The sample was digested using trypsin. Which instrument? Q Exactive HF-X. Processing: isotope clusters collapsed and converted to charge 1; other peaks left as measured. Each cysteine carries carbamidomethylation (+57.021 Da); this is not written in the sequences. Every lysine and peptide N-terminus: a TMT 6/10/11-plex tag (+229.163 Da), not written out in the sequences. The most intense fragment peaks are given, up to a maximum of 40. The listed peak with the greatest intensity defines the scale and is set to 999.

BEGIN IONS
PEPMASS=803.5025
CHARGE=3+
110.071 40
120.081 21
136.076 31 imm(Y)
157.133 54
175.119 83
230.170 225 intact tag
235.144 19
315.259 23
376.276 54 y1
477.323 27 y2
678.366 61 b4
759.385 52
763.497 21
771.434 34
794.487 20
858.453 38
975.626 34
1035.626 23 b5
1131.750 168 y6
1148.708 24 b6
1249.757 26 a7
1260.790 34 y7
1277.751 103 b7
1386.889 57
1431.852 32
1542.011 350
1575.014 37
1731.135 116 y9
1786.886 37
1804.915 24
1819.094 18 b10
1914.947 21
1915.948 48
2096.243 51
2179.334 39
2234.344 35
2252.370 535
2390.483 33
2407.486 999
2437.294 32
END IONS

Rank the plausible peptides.
GYLDKLEPSKITK (confidence 99%)

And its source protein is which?
ATP synthase F(1) complex subunit alpha, mitochondrial (ATP5F1A, P25705), residues 494 to 506.

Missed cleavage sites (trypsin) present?
The count is 2, after K5 and K10.

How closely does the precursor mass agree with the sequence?
From the calculated m/z, 803.5027, an error of -0.2 ppm follows.

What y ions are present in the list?
y1, y2, y6, y7 and y9.